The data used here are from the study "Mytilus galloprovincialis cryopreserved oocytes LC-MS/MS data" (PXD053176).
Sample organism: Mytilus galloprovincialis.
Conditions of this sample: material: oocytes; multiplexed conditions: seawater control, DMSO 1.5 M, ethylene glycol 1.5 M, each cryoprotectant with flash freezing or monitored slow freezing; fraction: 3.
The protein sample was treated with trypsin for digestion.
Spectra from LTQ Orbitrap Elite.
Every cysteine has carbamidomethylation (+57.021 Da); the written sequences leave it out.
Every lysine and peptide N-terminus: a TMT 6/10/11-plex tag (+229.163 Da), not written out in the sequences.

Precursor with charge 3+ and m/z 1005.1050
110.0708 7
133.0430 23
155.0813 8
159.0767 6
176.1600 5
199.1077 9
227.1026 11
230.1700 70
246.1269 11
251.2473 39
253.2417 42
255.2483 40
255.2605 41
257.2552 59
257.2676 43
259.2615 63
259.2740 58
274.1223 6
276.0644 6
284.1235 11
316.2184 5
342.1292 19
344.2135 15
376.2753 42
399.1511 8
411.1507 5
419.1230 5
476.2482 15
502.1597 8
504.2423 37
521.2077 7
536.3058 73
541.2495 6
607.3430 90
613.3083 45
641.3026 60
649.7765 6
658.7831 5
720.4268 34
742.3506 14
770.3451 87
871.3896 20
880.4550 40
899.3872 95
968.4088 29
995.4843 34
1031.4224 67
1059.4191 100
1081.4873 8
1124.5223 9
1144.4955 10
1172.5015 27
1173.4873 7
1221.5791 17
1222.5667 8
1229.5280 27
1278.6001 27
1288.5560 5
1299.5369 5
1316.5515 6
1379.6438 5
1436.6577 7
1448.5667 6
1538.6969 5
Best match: NCHEECLGSCTGTGPEDCLACK
Probability correct: 99%
PTMs: only the fixed ones; Chemical formula: C113[13C]8H195N33[15N]2O44S5; Calculated monoisotopic mass: 3012.2910 Da; Precursor mass error: +0.7 ppm; Share of listed intensity explained: 72%; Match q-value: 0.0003; Protein match: Proprotein convertase subtilisin/kexin type 5 (MGAL_10B076407, A0A8B6DSJ3); Organism: Mytilus galloprovincialis; Precursor neutral mass: 3012.293 Da; Residues the ladder does not order: C10-T11
Labelled peaks: [(376.2753, "y1"), (536.3058, "y2"), (607.3430, "y3"), (720.4268, "y4"), (880.4550, "y5"), (995.4843, "y6"), (1124.5223, "y7"), (1221.5791, "y8"), (1278.6001, "y9"), (1379.6438, "y10"), (1436.6577, "y11"), (344.2135, "b1"), (504.2423, "b2"), (641.3026, "b3"), (770.3451, "b4"), (899.3872, "b5"), (1059.4191, "b6"), (1172.5015, "b7"), (1229.5280, "b8"), (1316.5515, "b9"), (658.7831, "b9²⁺"), (521.2077, "b6-H2O²⁺"), (1299.5369, "b9-NH3"), (649.7765, "b9-H2O²⁺"), (316.2184, "a1"), (476.2482, "a2"), (613.3083, "a3"), (742.3506, "a4"), (871.3896, "a5"), (1031.4224, "a6"), (1288.5560, "a9"), (155.0813, "GP internal"), (159.0767, "TG internal"), (199.1077, "PE-CO internal"), (227.1026, "PE internal"), (246.1269, "CL-CO internal"), (274.1223, "CL internal"), (276.0644, "DC internal"), (284.1235, "GPE internal"), (342.1292, "PED internal"), (399.1511, "GPED internal"), (419.1230, "EEC internal"), (502.1597, "PEDC internal"), (110.0708, "immonium H"), (133.0430, "immonium C(cam)"), (230.1700, "tag ion")]